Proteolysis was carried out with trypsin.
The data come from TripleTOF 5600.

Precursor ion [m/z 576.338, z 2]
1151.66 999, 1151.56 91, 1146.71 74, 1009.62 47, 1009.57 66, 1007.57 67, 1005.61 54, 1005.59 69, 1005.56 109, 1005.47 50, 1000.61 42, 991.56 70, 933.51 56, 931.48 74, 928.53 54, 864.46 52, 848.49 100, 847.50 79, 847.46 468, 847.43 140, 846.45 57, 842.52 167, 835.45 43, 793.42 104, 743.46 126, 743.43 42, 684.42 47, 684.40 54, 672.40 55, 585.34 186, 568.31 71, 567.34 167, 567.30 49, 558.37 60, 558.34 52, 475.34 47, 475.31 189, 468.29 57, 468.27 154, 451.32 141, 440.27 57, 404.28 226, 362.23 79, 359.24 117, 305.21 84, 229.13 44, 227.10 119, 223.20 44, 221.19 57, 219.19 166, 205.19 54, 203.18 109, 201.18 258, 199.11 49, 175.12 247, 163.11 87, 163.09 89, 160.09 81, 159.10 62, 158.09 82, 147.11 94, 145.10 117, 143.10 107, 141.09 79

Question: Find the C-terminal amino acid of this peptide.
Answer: R, that is, arginine.

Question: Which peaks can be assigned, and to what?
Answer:
y1-NH3: 158.09
y1: 175.12
y2-NH3: 229.13
cleaved tag: 305.21
y3: 359.24
a1: 440.27
b1: 468.27
b2: 567.34
y5-NH3: 568.31
y5: 585.34
y6: 684.40
b4: 793.42
prec: 1151.66

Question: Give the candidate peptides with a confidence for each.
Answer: (itraq8)-YVPEIAR (strong, 90%)